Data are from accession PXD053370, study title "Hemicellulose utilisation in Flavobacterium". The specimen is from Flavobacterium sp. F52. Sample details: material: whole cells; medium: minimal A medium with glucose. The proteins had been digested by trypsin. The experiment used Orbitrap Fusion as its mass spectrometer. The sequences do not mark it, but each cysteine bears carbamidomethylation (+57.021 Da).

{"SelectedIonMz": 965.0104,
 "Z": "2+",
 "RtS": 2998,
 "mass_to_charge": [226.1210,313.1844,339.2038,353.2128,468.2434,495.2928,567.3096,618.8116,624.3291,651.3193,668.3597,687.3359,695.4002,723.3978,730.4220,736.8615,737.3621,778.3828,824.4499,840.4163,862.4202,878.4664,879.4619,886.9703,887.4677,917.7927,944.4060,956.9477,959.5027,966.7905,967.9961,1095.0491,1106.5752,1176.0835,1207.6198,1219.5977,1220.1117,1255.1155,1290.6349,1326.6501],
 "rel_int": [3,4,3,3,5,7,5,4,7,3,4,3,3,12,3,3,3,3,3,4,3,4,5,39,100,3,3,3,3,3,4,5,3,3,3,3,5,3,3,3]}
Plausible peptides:
1. GVPQIEVTFDIDANGIIK - strong
Mods: none; Molecular formula: C87H141N21O28; Calculated mass: 1928.0255 Da; Precursor error: -10.0 ppm; Matched intensity: 32%; Observed mass: 1928.006 Da; Stretches of unproven order: G1-V2, P3-I5, F9-I11, D12-K18
Fragment ions: y16^2+ = 886.9703; b7 = 723.3978; b5 = 495.2928; b6 = 624.3291; internal-PQIE = 468.2434; internal-PQIEV = 567.3096; internal-PQIEVT = 668.3597; y16-NH3^2+ = 878.4664; b8 = 824.4499; internal-PQI = 339.2038; y7 = 730.4220